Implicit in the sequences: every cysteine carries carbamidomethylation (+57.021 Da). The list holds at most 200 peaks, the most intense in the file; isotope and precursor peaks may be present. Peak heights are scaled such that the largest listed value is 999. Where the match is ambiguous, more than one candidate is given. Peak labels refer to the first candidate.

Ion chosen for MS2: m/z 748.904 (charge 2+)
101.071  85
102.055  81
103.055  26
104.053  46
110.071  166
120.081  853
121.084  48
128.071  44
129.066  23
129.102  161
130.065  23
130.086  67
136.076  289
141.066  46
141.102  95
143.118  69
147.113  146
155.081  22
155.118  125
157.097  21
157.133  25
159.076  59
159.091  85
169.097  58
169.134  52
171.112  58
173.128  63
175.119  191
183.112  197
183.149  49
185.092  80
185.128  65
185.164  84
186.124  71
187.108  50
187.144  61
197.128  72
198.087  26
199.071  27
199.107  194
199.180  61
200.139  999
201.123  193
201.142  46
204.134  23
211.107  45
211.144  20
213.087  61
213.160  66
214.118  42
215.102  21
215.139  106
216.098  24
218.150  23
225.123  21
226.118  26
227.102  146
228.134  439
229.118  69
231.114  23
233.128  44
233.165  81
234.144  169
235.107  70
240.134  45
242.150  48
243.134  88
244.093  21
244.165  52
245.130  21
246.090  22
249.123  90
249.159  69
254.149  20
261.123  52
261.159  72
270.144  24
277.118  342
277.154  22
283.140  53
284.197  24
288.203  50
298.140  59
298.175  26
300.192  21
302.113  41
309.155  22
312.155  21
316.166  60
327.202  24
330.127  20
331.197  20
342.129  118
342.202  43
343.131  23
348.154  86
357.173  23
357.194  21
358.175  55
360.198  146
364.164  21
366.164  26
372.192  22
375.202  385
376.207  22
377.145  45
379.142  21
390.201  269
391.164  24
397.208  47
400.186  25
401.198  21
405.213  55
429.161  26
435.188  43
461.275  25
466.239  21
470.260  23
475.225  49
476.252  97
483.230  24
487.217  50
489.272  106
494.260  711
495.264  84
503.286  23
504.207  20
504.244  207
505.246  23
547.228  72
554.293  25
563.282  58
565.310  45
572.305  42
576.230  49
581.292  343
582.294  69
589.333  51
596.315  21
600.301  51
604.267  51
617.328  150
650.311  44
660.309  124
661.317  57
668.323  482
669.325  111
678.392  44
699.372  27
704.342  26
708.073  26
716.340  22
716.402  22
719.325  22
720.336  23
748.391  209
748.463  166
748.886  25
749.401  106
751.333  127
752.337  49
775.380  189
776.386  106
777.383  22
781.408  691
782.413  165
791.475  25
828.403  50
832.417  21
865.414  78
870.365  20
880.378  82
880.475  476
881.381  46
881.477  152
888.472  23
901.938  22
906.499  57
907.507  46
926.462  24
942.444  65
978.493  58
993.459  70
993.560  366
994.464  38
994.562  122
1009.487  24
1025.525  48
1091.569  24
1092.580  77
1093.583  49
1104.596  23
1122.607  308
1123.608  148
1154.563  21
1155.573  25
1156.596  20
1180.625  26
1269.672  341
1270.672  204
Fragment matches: {"147.11": "y1 +K", "234.14": "y2 +S", "397.21": "y3 +Y", "494.26": "y4 +P", "581.29": "y5 +S", "668.32": "y6 +S", "781.41": "y7 +I", "880.48": "y8 +V", "993.56": "y9 +L", "1122.61": "y10 +E", "1269.67": "y11 +F", "228.13": "b2 +NL", "375.20": "b3 +F", "504.24": "b4 +E", "617.33": "b5 +L", "716.40": "b6 +V", "129.10": "y1-H2O", "130.09": "y1-NH3", "476.25": "y4-H2O", "563.28": "y5-H2O", "650.31": "y6-H2O", "1104.60": "y10-H2O", "211.11": "b2-NH3", "357.19": "b3-H2O", "358.18": "b3-NH3", "487.22": "b4-NH3", "600.30": "b5-NH3", "699.37": "b6-NH3", "200.14": "a2", "589.33": "a5", "157.10": "int. SP-CO", "173.13": "int. IS-CO", "183.11": "int. IS-H2O", "185.09": "int. SP", "185.16": "int. LV-CO", "201.12": "int. IS", "213.16": "int. LV", "215.14": "int. EL-CO", "225.12": "int. EL-H2O", "233.13": "int. PY-CO", "233.17": "int. LF-CO", "243.13": "int. EL", "249.12": "int. FE-CO", "261.12": "int. PY", "261.16": "int. LF", "277.12": "int. FE", "300.19": "int. VIS", "342.20": "int. ELV", "348.15": "int. SPY", "372.19": "int. LFE-H2O", "390.20": "int. LFE", "435.19": "int. SSPY", "489.27": "int. FELV", "503.29": "int. LFEL", "102.06": "imm(E)", "120.08": "imm(F)", "136.08": "imm(Y)", "121.08": "imm(F) isotope", "201.14": "a2 isotope", "376.21": "b3 isotope", "495.26": "y4 isotope", "505.25": "b4 isotope", "582.29": "y5 isotope", "669.33": "y6 isotope", "782.41": "y7 isotope", "881.48": "y8 isotope", "994.56": "y9 isotope", "1123.61": "y10 isotope", "1270.67": "y11 isotope"}
Shortlist:
#1 NLFELVISSPYSK [99%]
Mods: none | Theoretical neutral mass: 1495.7922 Da | Explained intensity: 63% | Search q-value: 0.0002 | Neutral mass: 1495.793 Da | Order not shown by the fragments: N1-L2

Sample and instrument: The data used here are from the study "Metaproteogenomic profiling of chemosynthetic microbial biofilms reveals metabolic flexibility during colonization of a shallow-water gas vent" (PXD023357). Experimental condition: organism: microbial mat metagenome (Epsilon- and Gammaproteobacteria); material: filamentous microbial biofilm; setting: shallow-water marine gas vent, about 3 m depth; extract: total protein, Laemmli buffer and urea, in-gel trypsin digest; method: label-free nanoLC-MS/MS, C18, Q Exactive HF, data-dependent acquisition. The protease here was trypsin.